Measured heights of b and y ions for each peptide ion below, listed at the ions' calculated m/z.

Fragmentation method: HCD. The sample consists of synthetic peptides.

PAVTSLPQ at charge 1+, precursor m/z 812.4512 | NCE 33
244.1292 ... 100 [y(2)]
268.1656 ... 93 [b(3)]
169.0972 ... 68 [b(2)]
456.2453 ... 58 [b(5)]
369.2133 ... 56 [b(4)]
569.3293 ... 23 [b(6)]

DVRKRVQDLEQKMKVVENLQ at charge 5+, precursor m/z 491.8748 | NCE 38
147.0764 ... 100 [y(1)]
620.3439 ... 34 [b(10)^2]
499.2805 ... 33 [b(8)^2]
729.9029 ... 31 [y(12)^2]
684.3731 ... 22 [b(11)^2]
748.4206 ... 19 [b(12)^2]
618.6841 ... 18 [b(15)^3]
651.7069 ... 12 [b(16)^3]
694.7211 ... 12 [b(17)^3]
441.7670 ... 11 [b(7)^2]
732.7354 ... 10 [b(18)^3]
555.8226 ... 8 [b(9)^2]
813.9409 ... 8 [b(13)^2]
877.9883 ... 8 [b(14)^2]
585.6613 ... 7 [b(14)^3]
542.9630 ... 6 [b(13)^3]
215.1026 ... 4 [b(2)]
333.1894 ... 2 [b(8)^3]
449.2430 ... 2 [y(11)^3]

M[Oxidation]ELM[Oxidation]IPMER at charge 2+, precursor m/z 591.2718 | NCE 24
532.2548 ... 100 [y(4)]
792.3743 ... 40 [y(6)]
905.4583 ... 35 [y(7)]
277.0853 ... 30 [b(2)]
390.1693 ... 30 [b(3)]
645.3389 ... 25 [y(5)]
650.2888 ... 25 [b(5)]
537.2047 ... 23 [b(4)]
175.1190 ... 9 [y(1)]
304.1616 ... 7 [y(2)]
1034.5009 ... 7 [y(8)]
453.2328 ... 3 [y(7)^2]
1007.4246 ... 3 [b(8)]

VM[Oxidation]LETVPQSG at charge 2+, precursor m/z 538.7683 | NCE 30
388.1827 ... 100 [y(4)]
163.0713 ... 49 [y(2)]
689.3538 ... 35 [b(6)]
247.1111 ... 29 [b(2)]
590.2854 ... 22 [b(5)]
360.1952 ... 20 [b(3)]
489.2378 ... 14 [b(4)]
291.1299 ... 11 [y(3)]

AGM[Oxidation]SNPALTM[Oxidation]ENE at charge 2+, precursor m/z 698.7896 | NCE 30
920.4030 ... 100 [y(8)]
477.1762 ... 84 [b(5)]
758.3502 ... 65 [b(8)]
276.1013 ... 63 [b(3)]
645.2661 ... 49 [b(7)]
363.1333 ... 30 [b(4)]
639.2290 ... 26 [y(5)]
574.2290 ... 18 [b(6)]
752.3131 ... 13 [y(6)]
823.3502 ... 12 [y(7)]
1034.4459 ... 12 [y(9)]
148.0604 ... 10 [y(1)]
129.0659 ... 7 [b(2)]

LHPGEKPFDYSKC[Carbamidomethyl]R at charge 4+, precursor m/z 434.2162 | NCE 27
495.2381 ... 100 [y(12)^3]
251.1503 ... 34 [b(2)]
536.7477 ... 18 [y(8)^2]
693.8271 ... 12 [y(11)^2]
357.1736 ... 10 [y(5)^2]
358.1675 ... 7 [y(8)^3]
550.2766 ... 7 [y(4)]
540.9244 ... 5 [y(13)^3]
335.1496 ... 4 [y(2)]
463.2446 ... 4 [y(3)]
488.2213 ... 4 [y(7)^2]
713.3399 ... 4 [y(5)]
600.7952 ... 3 [y(9)^2]
828.3669 ... 3 [y(6)]
1072.4880 ... 3 [y(8)]
275.6419 ... 2 [y(4)^2]
414.6871 ... 2 [y(6)^2]
462.8872 ... 2 [y(11)^3]
665.3165 ... 2 [y(10)^2]
742.3536 ... 2 [y(12)^2]
175.1190 ... 1 [y(1)]
511.2587 ... 1 [b(9)^2]
534.2671 ... 1 [b(5)]
975.4353 ... 1 [y(7)]

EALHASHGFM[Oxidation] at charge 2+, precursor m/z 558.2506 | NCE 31
166.0532 ... 100 [y(1)]
401.6687 ... 60 [y(7)^2]
665.2712 ... 44 [y(6)]
402.1934 ... 39 [b(8)^2]
802.3301 ... 39 [y(7)]
201.0870 ... 34 [b(2)]
458.2107 ... 31 [y(8)^2]
313.1216 ... 24 [y(2)]
370.1431 ... 18 [y(3)]
475.7276 ... 18 [b(9)^2]
451.2299 ... 17 [b(4)]
594.2341 ... 17 [y(5)]
507.2020 ... 16 [y(4)]
522.2671 ... 15 [b(5)]
493.7293 ... 14 [y(9)^2]
950.4479 ... 11 [b(9)]
746.3580 ... 10 [b(7)]
609.2991 ... 9 [b(6)]
915.4141 ... 9 [y(8)]
314.1711 ... 5 [b(3)]
373.6826 ... 3 [b(7)^2]

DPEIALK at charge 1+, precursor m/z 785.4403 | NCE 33
342.1296 ... 100 [b(3)]
526.2507 ... 86 [b(5)]
670.4134 ... 84 [y(6)]
331.2340 ... 46 [y(3)]
455.2137 ... 43 [b(4)]
444.3181 ... 28 [y(4)]
639.3348 ... 18 [b(6)]
213.0870 ... 15 [b(2)]
260.1969 ... 15 [y(2)]
147.1128 ... 12 [y(1)]
573.3607 ... 7 [y(5)]

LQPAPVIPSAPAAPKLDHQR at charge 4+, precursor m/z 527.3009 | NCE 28
694.3757 ... 100 [y(13)^2]
463.2529 ... 44 [y(13)^3]
566.8147 ... 32 [y(10)^2]
606.3610 ... 27 [b(6)]
645.8493 ... 15 [y(12)^2]
602.3333 ... 13 [y(11)^2]
242.1499 ... 12 [b(2)]
893.4952 ... 11 [y(7)]
440.2365 ... 8 [y(3)]
719.4450 ... 8 [b(7)]
566.3213 ... 7 [y(16)^3]
410.2398 ... 6 [b(4)]
378.2122 ... 5 [y(10)^3]
750.9177 ... 5 [y(14)^2]
447.2512 ... 4 [y(7)^2]
507.2926 ... 4 [b(5)]
482.7698 ... 3 [y(8)^2]
848.9783 ... 3 [y(16)^2]
1132.6222 ... 3 [y(10)]
175.1190 ... 2 [y(1)]
266.1523 ... 2 [y(6)^3]
518.2883 ... 2 [y(9)^2]
555.2634 ... 2 [y(4)]
668.3475 ... 2 [y(5)]
964.5323 ... 2 [y(8)]
500.9476 ... 1 [y(14)^3]
1035.5695 ... 1 [y(9)]

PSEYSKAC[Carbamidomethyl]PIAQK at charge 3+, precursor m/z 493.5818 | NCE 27
691.3427 ... 100 [y(12)^2]
647.8267 ... 34 [y(11)^2]
556.3453 ... 25 [y(5)]
583.3054 ... 21 [y(10)^2]
185.0921 ... 12 [b(2)]
787.4131 ... 10 [y(7)]
147.1128 ... 9 [y(1)]
462.2000 ... 9 [b(8)^2]
501.7737 ... 8 [y(9)^2]
716.3760 ... 8 [y(6)]
346.2085 ... 6 [y(3)]
314.1347 ... 5 [b(3)]
567.2684 ... 5 [b(10)^2]
602.7870 ... 5 [b(11)^2]
275.1714 ... 3 [y(2)]
278.6763 ... 3 [y(5)^2]
477.1980 ... 3 [b(4)]
666.8163 ... 3 [b(12)^2]
358.6916 ... 2 [y(6)^2]
382.1847 ... 2 [b(7)^2]
510.7264 ... 2 [b(9)^2]
564.2300 ... 2 [b(5)]
915.5081 ... 2 [y(8)]
923.3928 ... 2 [b(8)]
1002.5401 ... 2 [y(9)]
1204.5667 ... 1 [b(11)]

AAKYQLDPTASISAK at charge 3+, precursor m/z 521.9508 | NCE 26
387.7214 ... 100 [y(8)^2]
774.4356 ... 68 [y(8)]
790.4094 ... 35 [b(7)]
395.7083 ... 31 [b(7)^2]
576.3351 ... 25 [y(6)]
562.2984 ... 22 [b(5)]
677.3828 ... 19 [y(7)]
505.2980 ... 13 [y(5)]
143.0815 ... 11 [b(2)]
675.3824 ... 10 [b(6)]
711.3854 ... 9 [y(13)^2]
889.4625 ... 8 [y(9)]
305.1819 ... 5 [y(3)]
434.2398 ... 5 [b(4)]
445.2349 ... 5 [y(9)^2]
147.1128 ... 4 [y(1)]
281.6528 ... 4 [b(5)^2]
338.1949 ... 4 [b(6)^2]
418.2660 ... 4 [y(4)]
746.9039 ... 4 [y(14)^2]
271.1765 ... 3 [b(3)]
218.1499 ... 2 [y(2)]
444.2347 ... 2 [b(8)^2]
494.7585 ... 2 [b(9)^2]
630.3351 ... 2 [b(12)^2]

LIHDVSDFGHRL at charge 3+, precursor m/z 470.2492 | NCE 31
591.7861 ... 100 [y(10)^2]
482.2834 ... 86 [y(4)]
315.1795 ... 56 [y(5)^2]
629.3518 ... 31 [y(5)]
425.2619 ... 29 [y(3)]
780.3887 ... 23 [b(7)]
523.2567 ... 22 [y(9)^2]
241.6453 ... 21 [y(4)^2]
831.4108 ... 20 [y(7)]
213.1346 ... 18 [y(3)^2]
364.2343 ... 16 [b(3)]
1045.5061 ... 16 [y(9)]
479.2613 ... 14 [b(4)]
416.2090 ... 12 [y(7)^2]
930.4792 ... 12 [y(8)]
288.2030 ... 11 [y(2)]
578.3297 ... 11 [b(5)]
744.3787 ... 11 [y(6)]
132.1019 ... 9 [y(1)]
648.3282 ... 9 [y(11)^2]
227.1754 ... 8 [b(2)]
240.1343 ... 6 [b(4)^2]
372.6930 ... 6 [y(6)^2]
390.6980 ... 6 [b(7)^2]
465.7432 ... 5 [y(8)^2]
665.3617 ... 5 [b(6)]
333.1845 ... 2 [b(6)^2]
639.3229 ... 2 [b(11)^2]

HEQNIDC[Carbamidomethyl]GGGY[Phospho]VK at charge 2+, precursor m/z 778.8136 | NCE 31
267.1088 ... 100 [b(2)]
935.3329 ... 52 [y(8)]
820.3059 ... 44 [y(7)]
737.3213 ... 43 [b(6)]
622.2944 ... 32 [b(5)]
1162.4598 ... 31 [y(10)]
660.2753 ... 26 [y(6)]
147.1128 ... 25 [y(1)]
1311.4460 ... 22 [b(11)]
246.1812 ... 21 [y(2)]
1048.4169 ... 20 [y(9)]
1068.4164 ... 20 [b(10)]
509.2103 ... 19 [b(4)]
1419.5610 ... 18 [y(12)]
603.2538 ... 16 [y(5)]
395.1674 ... 13 [b(3)]
546.2324 ... 13 [y(4)]
1410.5144 ... 12 [b(12)]
489.2109 ... 10 [y(3)]
897.3519 ... 10 [b(7)]
954.3734 ... 9 [b(8)]
1290.5184 ... 7 [y(11)]
1011.3949 ... 6 [b(9)]
506.2011 ... 2 [b(9)^2]
534.7118 ... 2 [b(10)^2]
710.2842 ... 2 [y(12)^2]